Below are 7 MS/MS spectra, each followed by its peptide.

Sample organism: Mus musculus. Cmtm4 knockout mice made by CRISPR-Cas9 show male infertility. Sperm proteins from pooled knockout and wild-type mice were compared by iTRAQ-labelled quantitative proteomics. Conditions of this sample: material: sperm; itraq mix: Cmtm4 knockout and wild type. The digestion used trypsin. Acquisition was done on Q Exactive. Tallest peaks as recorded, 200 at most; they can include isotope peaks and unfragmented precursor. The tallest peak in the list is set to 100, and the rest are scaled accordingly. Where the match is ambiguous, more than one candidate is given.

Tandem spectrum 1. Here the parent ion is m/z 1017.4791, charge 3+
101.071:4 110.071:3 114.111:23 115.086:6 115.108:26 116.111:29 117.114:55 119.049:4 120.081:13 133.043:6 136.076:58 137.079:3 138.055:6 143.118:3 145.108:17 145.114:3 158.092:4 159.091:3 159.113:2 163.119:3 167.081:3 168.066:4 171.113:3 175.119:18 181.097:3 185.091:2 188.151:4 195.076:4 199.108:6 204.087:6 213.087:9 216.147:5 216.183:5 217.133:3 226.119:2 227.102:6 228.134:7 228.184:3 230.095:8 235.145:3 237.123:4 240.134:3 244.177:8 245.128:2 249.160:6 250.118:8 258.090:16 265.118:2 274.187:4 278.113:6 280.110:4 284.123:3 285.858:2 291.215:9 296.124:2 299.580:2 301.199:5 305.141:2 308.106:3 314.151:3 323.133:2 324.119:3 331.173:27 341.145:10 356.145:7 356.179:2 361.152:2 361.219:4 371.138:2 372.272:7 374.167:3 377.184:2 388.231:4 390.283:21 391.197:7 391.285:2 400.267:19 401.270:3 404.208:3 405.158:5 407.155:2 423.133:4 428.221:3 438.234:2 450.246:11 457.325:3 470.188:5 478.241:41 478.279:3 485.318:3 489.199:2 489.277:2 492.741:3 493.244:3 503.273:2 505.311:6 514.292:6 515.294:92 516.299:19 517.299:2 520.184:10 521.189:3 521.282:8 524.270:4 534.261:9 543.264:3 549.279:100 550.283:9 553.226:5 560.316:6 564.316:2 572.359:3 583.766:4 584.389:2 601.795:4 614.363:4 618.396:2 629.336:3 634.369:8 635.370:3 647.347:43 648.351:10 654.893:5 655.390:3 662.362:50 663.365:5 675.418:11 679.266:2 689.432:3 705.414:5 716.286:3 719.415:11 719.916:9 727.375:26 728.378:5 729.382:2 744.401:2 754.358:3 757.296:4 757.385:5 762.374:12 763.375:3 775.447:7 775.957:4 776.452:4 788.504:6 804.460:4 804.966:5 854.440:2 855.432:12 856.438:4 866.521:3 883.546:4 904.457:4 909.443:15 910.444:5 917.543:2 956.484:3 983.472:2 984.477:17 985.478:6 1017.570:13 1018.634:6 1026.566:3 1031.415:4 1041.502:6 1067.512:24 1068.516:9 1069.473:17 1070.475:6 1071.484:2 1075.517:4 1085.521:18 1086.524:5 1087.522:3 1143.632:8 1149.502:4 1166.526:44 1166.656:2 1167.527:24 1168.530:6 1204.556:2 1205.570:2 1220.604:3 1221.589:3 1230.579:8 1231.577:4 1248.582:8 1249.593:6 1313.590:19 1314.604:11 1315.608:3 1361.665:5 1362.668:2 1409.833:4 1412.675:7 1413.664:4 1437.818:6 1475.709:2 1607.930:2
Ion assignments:
ion	m/z
y1	175.12
y2	274.19
y3	361.22
y4	489.28
y5	560.32
y6	647.35
y7	762.37
y8	909.44
y9	1069.47
y10	1166.53
y10++	583.77
y11	1313.59
b1	244.18
b2	301.20
b3	400.27
b4	515.29
b6	727.38
b7	855.43
b8	984.48
b9	1085.52
b10	1248.58
b11	1361.67
b12	1475.71
y1-NH3	158.09
y6-H2O	629.34
y10-NH3	1149.50
b9-H2O	1067.51
b10-H2O	1230.58
a1	216.18
a3	372.27
a8	956.48
int. DP-CO	185.09
int. DP	213.09
int. FP-CO	217.13
int. IN	228.13
int. PC(cam)-CO	230.10
int. TY-CO	237.12
int. FP	245.13
int. NY-CO	250.12
int. PC(cam)	258.09
int. TY	265.12
int. NY	278.11
int. C(cam)F-CO	280.11
int. C(cam)F	308.11
int. PDQ	341.15
int. SAQS	374.17
int. NYV	377.18
int. YIN	391.20
int. FPC(cam)	405.16
int. C(cam)FD	423.13
int. PDQE	470.19
int. PC(cam)FD	520.18
imm Q	101.07
imm F	120.08
imm C(cam)	133.04
imm Y	136.08
whole tag	145.11
reporter ion	114.11
reporter ion	115.11
reporter ion	116.11
reporter ion	117.11
imm Y iso1	137.08
b3 iso1	401.27
b4 iso1	516.30
b4 iso2	517.30
int. PC(cam)FD iso1	521.19
y6 iso1	648.35
b6 iso1	728.38
b6 iso2	729.38
y7 iso1	763.38
b7 iso1	856.44
y8 iso1	910.44
b8 iso1	985.48
b9-H2O iso1	1068.52
y9 iso1	1070.48
y9 iso2	1071.48
b9 iso1	1086.52
b9 iso2	1087.52
y10 iso1	1167.53
y10 iso2	1168.53
b10-H2O iso1	1231.58
b10 iso1	1249.59
y11 iso1	1314.60
y11 iso2	1315.61
b11 iso1	1362.67
Assignment: (itraq4)-VGVDPDQETYINYVFPC(cam)FDSAQSVR 99%
Modified residues: an iTRAQ 4-plex tag on the N-terminus and carbamidomethylation on C17
Formula: C133[13C]3H200N33[15N]O44S
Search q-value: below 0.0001
Organism: Mus musculus

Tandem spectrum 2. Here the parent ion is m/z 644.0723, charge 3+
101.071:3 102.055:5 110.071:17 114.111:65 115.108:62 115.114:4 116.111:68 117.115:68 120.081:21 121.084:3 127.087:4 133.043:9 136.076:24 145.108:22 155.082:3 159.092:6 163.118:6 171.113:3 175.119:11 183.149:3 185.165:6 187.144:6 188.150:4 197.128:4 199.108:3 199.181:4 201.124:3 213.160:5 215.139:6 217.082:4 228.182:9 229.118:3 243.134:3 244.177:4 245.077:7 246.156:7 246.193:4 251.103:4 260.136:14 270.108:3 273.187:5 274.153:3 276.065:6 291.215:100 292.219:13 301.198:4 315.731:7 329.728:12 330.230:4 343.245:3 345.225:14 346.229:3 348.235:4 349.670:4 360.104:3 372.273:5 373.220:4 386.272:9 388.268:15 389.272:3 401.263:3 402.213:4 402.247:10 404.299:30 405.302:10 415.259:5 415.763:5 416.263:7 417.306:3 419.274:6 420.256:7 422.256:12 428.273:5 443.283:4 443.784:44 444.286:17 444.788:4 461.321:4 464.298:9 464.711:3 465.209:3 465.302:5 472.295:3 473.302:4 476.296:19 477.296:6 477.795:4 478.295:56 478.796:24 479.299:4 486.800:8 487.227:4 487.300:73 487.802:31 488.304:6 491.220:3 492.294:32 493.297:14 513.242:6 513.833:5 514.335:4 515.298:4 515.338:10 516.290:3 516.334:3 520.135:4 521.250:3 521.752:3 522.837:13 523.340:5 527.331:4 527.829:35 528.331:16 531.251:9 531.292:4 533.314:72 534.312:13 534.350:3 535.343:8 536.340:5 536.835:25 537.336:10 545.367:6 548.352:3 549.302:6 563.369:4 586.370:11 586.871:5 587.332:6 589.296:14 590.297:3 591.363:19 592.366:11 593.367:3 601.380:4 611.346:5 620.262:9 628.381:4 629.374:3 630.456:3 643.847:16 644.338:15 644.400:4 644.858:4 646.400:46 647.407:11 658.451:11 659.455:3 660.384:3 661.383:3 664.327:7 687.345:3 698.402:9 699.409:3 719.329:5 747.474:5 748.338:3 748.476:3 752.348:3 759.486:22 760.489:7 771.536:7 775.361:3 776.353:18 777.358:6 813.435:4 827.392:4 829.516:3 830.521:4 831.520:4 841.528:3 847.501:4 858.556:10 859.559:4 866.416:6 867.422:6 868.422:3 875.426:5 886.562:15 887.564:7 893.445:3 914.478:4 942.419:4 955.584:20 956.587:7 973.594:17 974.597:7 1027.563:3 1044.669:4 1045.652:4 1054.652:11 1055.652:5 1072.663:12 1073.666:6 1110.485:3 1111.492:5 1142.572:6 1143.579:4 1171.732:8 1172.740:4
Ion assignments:
ion	m/z
y1	291.22
y2	419.27
y3	476.30
y4	533.31
y5	646.40
y6	759.49
y7	858.56
y9++	522.84
b1	417.31
b3	545.37
b3++	273.19
b4	658.45
b4++	329.73
b5	771.54
b5++	386.27
b6	886.56
b6++	443.78
b7	973.59
b7++	487.30
b8	1072.66
b8++	536.84
b9	1171.73
b9++	586.37
y2-H2O	401.26
y2-NH3	402.25
y4-NH3	516.29
y5-NH3	629.37
y7-NH3	841.53
b7-H2O	955.58
b7-H2O++	478.30
b8-H2O	1054.65
b8-H2O++	527.83
b13-H2O++	747.47
a4	630.46
a8	1044.67
int. LG	171.11
int. VI-CO	185.17
int. LD-CO	201.12
int. VI	213.16
int. LD	229.12
imm Q	101.07
whole tag	145.11
reporter ion	114.11
reporter ion	115.11
reporter ion	115.11
reporter ion	116.11
reporter ion	117.12
y1 iso1	292.22
b4++ iso1	330.23
b6++ iso1	444.29
b6++ iso2	444.79
y3 iso1	477.30
b7-H2O++ iso1	478.80
b7-H2O++ iso2	479.30
b7++ iso1	487.80
b7++ iso2	488.30
y9++ iso1	523.34
b8-H2O++ iso1	528.33
b8++ iso1	537.34
b9++ iso1	586.87
y5 iso1	647.41
b4 iso1	659.46
y6 iso1	760.49
y7 iso1	859.56
b6 iso1	887.56
b7-H2O iso1	956.59
b7 iso1	974.60
b8-H2O iso1	1055.65
b8 iso1	1073.67
b9 iso1	1172.74
Assignment: (itraq4)-K(itraq4)GALLDSVVILGGQK(itraq4) 99%
Modified residues: an iTRAQ 4-plex tag on the N-terminus, an iTRAQ 4-plex tag on K1 and an iTRAQ 4-plex tag on K15
Formula: C79[13C]9H156N21[15N]3O23
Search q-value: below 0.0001
Organism: Mus musculus

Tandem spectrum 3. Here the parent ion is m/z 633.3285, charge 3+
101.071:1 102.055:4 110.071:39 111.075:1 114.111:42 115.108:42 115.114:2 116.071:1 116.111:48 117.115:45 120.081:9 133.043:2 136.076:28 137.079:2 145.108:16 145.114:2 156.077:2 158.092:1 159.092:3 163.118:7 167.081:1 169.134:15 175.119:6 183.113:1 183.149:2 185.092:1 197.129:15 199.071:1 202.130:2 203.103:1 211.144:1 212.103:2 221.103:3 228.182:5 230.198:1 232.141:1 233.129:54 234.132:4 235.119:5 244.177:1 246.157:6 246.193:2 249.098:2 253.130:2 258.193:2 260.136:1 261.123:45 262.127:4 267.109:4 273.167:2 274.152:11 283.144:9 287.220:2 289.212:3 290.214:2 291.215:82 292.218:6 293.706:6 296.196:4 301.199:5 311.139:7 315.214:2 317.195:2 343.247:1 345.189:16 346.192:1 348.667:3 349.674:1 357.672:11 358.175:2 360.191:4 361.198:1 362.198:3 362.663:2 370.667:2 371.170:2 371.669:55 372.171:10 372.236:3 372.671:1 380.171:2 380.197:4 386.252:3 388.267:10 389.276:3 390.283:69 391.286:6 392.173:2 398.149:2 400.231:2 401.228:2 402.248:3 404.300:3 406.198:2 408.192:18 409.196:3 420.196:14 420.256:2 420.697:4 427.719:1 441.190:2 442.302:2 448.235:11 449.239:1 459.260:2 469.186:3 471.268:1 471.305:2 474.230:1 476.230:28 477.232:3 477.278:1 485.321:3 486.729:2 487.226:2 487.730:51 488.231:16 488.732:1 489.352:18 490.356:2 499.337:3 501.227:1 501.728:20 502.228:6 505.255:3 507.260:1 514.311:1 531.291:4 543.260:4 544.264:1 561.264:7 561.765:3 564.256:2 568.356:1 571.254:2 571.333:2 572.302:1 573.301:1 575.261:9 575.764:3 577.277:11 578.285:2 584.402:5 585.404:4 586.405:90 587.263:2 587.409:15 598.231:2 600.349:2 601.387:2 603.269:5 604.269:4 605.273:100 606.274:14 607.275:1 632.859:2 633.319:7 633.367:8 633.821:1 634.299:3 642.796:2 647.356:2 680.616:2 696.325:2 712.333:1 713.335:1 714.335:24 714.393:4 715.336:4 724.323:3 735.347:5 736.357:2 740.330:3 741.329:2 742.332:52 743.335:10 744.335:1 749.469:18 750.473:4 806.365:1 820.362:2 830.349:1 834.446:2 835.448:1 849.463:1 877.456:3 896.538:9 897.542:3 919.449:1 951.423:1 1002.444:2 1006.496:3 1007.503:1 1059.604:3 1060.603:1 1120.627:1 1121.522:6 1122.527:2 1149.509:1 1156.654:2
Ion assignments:
ion	m/z
y1	291.22
y2	390.28
y3	489.35
y4	586.41
y4++	293.71
y5	749.47
y6	896.54
y7	1059.60
y8	1156.65
y9++	647.36
b1	274.15
b2	345.19
b3	476.23
b4	605.27
b5	742.33
b5++	371.67
b6++	420.20
b7	1002.44
b7++	501.73
b8	1149.51
b8++	575.26
b4-H2O	587.26
b5-H2O	724.32
b5-H2O++	362.66
a1	246.16
a2	317.20
a3	448.24
a4	577.28
a5	714.34
a8	1121.52
int. PV-CO	169.13
int. PV	197.13
int. PY-CO	233.13
int. HP	235.12
int. EH-H2O	249.10
int. PY	261.12
int. EH	267.11
int. YF-CO	283.14
int. PVV	296.20
int. YF	311.14
int. YPV	360.19
int. MEH	398.15
int. PYF	408.19
int. YPVV	459.26
int. AMEH	469.19
int. FYPV	507.26
int. PYFY	571.25
imm E	102.06
imm H	110.07
imm F	120.08
imm Y	136.08
whole tag	145.11
reporter ion	114.11
reporter ion	115.11
reporter ion	115.11
reporter ion	116.11
reporter ion	117.12
imm H iso1	111.08
imm Y iso1	137.08
int. PY-CO iso1	234.13
int. PY iso1	262.13
y1 iso1	292.22
b2 iso1	346.19
int. YPV iso1	361.20
b5++ iso1	372.17
b5++ iso2	372.67
y2 iso1	391.29
int. PYF iso1	409.20
b6++ iso1	420.70
a3 iso1	449.24
b3 iso1	477.23
y3 iso1	490.36
b7++ iso1	502.23
b8++ iso1	575.76
a4 iso1	578.29
y4 iso1	587.41
b4 iso1	606.27
b4 iso2	607.28
a5 iso1	715.34
b5 iso1	743.34
b5 iso2	744.34
y5 iso1	750.47
y6 iso1	897.54
y7 iso1	1060.60
a8 iso1	1122.53
Assignment: (itraq4)-EAMEHPYFYPVVK(itraq4) 99%
Modified residues: an iTRAQ 4-plex tag on the N-terminus and an iTRAQ 4-plex tag on K13
Formula: C85[13C]6H132N18[15N]2O22S
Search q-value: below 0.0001

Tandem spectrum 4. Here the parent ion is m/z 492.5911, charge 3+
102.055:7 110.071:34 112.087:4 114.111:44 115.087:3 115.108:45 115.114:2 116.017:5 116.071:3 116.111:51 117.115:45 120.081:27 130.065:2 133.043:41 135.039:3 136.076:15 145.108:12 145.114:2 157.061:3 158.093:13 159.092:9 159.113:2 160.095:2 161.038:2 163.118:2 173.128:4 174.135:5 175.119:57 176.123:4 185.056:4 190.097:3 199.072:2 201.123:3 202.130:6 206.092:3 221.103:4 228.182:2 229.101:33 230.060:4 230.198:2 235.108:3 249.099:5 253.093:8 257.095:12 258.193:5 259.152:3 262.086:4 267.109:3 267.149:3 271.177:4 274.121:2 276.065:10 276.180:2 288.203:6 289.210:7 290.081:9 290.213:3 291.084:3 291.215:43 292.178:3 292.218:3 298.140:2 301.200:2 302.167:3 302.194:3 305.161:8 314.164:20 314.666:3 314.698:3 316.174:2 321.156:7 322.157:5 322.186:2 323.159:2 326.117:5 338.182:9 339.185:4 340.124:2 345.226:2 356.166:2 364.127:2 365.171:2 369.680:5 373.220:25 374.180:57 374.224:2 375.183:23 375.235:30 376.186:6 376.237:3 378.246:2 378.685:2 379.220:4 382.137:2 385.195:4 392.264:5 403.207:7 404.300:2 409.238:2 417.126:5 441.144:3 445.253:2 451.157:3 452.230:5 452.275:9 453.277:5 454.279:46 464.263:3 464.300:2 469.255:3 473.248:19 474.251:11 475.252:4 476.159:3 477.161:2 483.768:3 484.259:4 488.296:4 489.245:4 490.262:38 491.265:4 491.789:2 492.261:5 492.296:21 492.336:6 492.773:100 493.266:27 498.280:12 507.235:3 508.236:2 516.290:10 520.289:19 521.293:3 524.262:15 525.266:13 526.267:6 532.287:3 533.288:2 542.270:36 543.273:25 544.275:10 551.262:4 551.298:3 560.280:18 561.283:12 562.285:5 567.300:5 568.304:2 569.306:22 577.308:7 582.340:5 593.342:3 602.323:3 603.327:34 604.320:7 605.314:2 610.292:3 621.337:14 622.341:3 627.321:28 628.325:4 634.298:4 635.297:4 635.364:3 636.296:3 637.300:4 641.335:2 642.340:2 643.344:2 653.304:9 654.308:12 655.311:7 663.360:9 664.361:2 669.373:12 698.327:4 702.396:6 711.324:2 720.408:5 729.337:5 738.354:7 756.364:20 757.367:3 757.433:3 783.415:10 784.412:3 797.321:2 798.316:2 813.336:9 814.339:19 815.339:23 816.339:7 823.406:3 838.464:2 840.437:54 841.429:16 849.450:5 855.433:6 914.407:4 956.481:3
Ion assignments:
ion	m/z
y1	175.12
y2	288.20
y3	375.24
y4	490.26
y5	627.32
y5++	314.16
y6	756.36
y6++	378.69
y7	855.43
y8	956.48
b1	258.19
b2	373.22
b3	520.29
b4	621.34
b5	720.41
b6	849.45
y1-NH3	158.09
y2-NH3	271.18
y5-NH3	610.29
y5-H2O++	305.16
y6-H2O	738.35
y6-H2O++	369.68
b4-H2O	603.33
b5-H2O	702.40
b8-H2O++	542.27
a1	230.20
a2	345.23
a4	593.34
int. HDS	340.12
int. EHD-H2O	364.13
int. EHD	382.14
imm E	102.06
imm H	110.07
imm R-NH3	112.09
imm F	120.08
whole tag	145.11
reporter ion	114.11
reporter ion	115.11
reporter ion	115.11
reporter ion	116.11
reporter ion	117.12
y1 iso1	176.12
y5++ iso1	314.67
b2 iso1	374.22
y3 iso1	376.24
y4 iso1	491.27
b3 iso1	521.29
b4 iso1	622.34
y5 iso1	628.33
y6 iso1	757.37
Assignment: (itraq4)-LDFTVEHDSLR 99%
Modified residues: an iTRAQ 4-plex tag on the N-terminus
Formula: C62[13C]3H102N17[15N]O21
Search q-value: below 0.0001
Organism: Mus musculus

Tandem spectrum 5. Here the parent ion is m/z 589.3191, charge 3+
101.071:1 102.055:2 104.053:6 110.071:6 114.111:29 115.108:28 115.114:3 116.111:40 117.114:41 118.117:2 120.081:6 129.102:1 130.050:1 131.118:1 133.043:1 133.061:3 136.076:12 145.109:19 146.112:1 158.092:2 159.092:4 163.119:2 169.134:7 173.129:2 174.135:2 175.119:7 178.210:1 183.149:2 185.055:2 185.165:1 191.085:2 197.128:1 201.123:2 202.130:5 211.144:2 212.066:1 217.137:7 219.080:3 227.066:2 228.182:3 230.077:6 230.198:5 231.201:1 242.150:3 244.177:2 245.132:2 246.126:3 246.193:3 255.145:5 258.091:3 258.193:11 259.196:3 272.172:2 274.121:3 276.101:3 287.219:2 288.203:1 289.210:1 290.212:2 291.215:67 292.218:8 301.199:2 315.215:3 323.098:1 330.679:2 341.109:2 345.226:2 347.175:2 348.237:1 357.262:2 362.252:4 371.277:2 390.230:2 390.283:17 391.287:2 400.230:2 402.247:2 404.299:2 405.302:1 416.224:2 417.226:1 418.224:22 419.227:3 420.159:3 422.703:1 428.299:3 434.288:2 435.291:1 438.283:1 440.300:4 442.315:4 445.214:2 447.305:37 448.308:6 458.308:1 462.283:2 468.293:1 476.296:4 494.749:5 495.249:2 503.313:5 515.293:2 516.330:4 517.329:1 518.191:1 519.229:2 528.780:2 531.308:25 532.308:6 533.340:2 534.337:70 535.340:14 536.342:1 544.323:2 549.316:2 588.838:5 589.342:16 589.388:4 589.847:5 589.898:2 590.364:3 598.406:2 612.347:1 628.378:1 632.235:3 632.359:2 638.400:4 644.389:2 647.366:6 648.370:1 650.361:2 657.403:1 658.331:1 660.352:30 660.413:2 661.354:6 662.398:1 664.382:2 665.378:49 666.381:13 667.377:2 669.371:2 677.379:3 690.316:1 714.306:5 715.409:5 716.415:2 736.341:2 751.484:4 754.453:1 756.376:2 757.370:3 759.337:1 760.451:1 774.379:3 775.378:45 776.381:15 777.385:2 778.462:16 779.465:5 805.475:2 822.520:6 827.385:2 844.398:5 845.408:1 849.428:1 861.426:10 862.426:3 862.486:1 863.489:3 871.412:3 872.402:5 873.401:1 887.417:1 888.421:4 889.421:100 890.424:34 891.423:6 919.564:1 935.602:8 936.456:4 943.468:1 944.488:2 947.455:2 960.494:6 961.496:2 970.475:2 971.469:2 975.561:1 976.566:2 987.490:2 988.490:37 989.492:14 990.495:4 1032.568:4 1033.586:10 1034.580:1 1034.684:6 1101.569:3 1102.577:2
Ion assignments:
ion	m/z
y1	291.22
y2	390.28
y3	447.31
y4	534.34
y5	665.38
y6	778.46
b1	258.19
b2	418.22
b3	531.31
b4	660.35
b5	775.38
b6	889.42
b7	988.49
b8	1101.57
y4-H2O	516.33
y5-H2O	647.37
y6-H2O	760.45
b5-H2O	757.37
b6-H2O	871.41
b6-NH3	872.40
b7-H2O	970.48
b7-NH3	971.47
a1	230.20
a2	390.23
a3	503.31
a4	632.36
a6	861.43
a7	960.49
int. MS-CO	191.09
int. LM-CO	217.14
int. MS	219.08
int. DN	230.08
int. LM	245.13
int. C(cam)L-CO	246.13
int. MSG-H2O	258.09
int. C(cam)L	274.12
int. MSG	276.10
int. C(cam)LED	518.19
imm E	102.06
imm M	104.05
imm C(cam)	133.04
whole tag	145.11
reporter ion	114.11
reporter ion	115.11
reporter ion	115.11
reporter ion	116.11
reporter ion	117.11
reporter ion iso1	118.12
whole tag iso1	146.11
a1 iso1	231.20
b1 iso1	259.20
y1 iso1	292.22
y2 iso1	391.29
b2 iso1	419.23
y3 iso1	448.31
y4-H2O iso1	517.33
b3 iso1	532.31
y4 iso1	535.34
y4 iso2	536.34
y5-H2O iso1	648.37
b4 iso1	661.35
y5 iso1	666.38
b5 iso1	776.38
b5 iso2	777.39
y6 iso1	779.47
a6 iso1	862.43
b6-NH3 iso1	873.40
b6 iso1	890.42
b6 iso2	891.42
a7 iso1	961.50
b7 iso1	989.49
b7 iso2	990.50
b8 iso1	1102.58
Assignment: (itraq4)-IC(cam)LEDNVLMSGVK(itraq4) 99%
Modified residues: an iTRAQ 4-plex tag on the N-terminus, carbamidomethylation on C2 and an iTRAQ 4-plex tag on K13
Formula: C70[13C]6H132N18[15N]2O23S2
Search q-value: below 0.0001
Organism: Mus musculus

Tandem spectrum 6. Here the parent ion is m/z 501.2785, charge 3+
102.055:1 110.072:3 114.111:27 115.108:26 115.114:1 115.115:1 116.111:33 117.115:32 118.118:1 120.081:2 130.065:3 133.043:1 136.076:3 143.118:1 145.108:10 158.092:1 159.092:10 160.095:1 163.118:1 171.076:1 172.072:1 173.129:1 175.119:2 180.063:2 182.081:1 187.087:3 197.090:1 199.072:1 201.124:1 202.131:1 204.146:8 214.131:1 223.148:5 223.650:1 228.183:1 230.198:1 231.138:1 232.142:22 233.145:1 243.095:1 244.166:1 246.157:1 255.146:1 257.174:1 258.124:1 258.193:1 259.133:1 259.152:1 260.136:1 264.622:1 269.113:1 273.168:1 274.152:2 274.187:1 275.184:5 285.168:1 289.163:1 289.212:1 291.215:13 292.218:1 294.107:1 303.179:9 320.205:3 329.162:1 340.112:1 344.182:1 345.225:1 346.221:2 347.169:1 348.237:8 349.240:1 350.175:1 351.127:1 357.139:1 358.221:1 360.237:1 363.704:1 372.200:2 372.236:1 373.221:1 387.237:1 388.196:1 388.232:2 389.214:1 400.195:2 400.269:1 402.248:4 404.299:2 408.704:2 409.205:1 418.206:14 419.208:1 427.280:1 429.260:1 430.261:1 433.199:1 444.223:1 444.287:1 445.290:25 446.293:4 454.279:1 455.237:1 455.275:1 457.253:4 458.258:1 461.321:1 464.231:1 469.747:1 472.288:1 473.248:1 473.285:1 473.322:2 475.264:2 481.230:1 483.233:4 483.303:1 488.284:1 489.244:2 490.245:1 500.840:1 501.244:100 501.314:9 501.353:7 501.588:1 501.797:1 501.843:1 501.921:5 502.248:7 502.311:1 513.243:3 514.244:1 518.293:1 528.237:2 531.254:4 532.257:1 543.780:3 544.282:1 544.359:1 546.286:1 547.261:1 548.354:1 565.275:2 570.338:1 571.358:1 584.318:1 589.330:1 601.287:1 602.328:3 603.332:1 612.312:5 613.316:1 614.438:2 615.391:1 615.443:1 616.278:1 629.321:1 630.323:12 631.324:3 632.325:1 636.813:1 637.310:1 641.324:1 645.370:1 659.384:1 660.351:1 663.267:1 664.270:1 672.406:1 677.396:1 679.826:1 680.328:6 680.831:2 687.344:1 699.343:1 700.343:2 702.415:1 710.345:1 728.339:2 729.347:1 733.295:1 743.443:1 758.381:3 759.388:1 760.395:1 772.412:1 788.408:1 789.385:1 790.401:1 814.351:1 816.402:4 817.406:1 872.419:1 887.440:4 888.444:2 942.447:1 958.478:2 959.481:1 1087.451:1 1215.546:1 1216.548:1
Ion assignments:
ion	m/z
y1	291.22
y2	348.24
y3	445.29
y3++	223.15
y4	544.36
y5	615.39
b1	260.14
b2	347.17
b3	444.22
b4	531.25
b5	630.32
b6	816.40
b7	887.44
b8	958.48
y1-NH3	274.19
y3-H2O	427.28
b2-H2O	329.16
b4-H2O	513.24
b5-H2O	612.31
a1	232.14
a5	602.33
a6	788.41
int. WA	258.12
imm W	159.09
whole tag	145.11
reporter ion	114.11
reporter ion	115.11
reporter ion	115.11
reporter ion	115.12
reporter ion	116.11
reporter ion	117.12
reporter ion iso1	118.12
imm W iso1	160.10
y3++ iso1	223.65
a1 iso1	233.15
y1 iso1	292.22
y2 iso1	349.24
y3 iso1	446.29
b4-H2O iso1	514.24
b4 iso1	532.26
a5 iso1	603.33
b5-H2O iso1	613.32
b5 iso1	631.32
b5 iso2	632.33
b6 iso1	817.41
b7 iso1	888.44
b8 iso1	959.48
Assignment: (itraq4)-DSPSVWAAVPGK(itraq4) 99%
Modified residues: an iTRAQ 4-plex tag on the N-terminus and an iTRAQ 4-plex tag on K12
Formula: C63[13C]6H108N16[15N]2O19
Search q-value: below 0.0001
Organism: Mus musculus

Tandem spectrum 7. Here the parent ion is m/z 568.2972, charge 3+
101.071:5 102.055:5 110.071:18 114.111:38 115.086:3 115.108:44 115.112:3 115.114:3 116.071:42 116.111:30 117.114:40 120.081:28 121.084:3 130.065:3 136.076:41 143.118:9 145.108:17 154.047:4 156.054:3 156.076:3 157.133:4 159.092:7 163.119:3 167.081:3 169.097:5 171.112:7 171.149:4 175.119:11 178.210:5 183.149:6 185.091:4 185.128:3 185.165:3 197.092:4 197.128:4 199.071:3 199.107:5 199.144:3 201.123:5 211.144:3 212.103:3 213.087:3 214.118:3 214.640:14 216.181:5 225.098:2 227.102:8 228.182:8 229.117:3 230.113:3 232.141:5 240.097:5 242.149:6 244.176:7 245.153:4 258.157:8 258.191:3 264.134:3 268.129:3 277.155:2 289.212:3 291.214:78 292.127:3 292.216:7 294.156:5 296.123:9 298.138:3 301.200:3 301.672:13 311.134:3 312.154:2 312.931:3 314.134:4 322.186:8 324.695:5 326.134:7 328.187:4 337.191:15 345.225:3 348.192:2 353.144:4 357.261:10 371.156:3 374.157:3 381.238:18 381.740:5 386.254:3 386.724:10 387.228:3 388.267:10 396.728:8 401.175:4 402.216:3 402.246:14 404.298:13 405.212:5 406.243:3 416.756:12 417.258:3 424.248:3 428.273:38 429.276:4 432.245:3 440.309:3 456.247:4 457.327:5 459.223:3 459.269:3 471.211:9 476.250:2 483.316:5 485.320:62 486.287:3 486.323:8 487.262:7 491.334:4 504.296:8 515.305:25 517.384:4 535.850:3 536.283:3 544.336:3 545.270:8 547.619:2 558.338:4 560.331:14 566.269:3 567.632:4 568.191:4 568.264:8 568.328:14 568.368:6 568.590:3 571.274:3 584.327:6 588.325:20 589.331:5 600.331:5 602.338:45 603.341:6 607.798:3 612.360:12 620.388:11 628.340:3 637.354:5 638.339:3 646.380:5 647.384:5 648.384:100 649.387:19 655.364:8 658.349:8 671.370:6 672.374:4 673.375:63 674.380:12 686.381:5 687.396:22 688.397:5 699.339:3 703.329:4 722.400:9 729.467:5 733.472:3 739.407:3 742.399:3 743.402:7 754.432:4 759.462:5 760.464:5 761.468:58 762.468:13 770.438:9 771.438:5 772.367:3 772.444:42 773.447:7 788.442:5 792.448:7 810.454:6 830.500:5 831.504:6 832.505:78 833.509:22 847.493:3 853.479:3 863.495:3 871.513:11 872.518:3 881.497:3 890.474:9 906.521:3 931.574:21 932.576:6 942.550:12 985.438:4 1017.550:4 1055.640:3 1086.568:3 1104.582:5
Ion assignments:
ion	m/z
b1	232.14
b2	345.23
b3	402.25
b4	588.33
b5	687.40
b6	788.44
b8	1017.55
b9	1104.58
y2-H2O	211.14
b6-H2O	770.44
b9-H2O	1086.57
a4	560.33
imm Q	101.07
imm E	102.06
imm W	159.09
whole tag	145.11
reporter ion	114.11
reporter ion	115.11
reporter ion	115.11
reporter ion	115.11
reporter ion	116.11
reporter ion	117.11
b4 iso1	589.33
b5 iso1	688.40
b6-H2O iso1	771.44
Assignment: (itraq4)-SIGWVTTQSPESGIP 90%
Modified residues: an iTRAQ 4-plex tag on the N-terminus
Formula: C73[13C]3H119N18[15N]O25
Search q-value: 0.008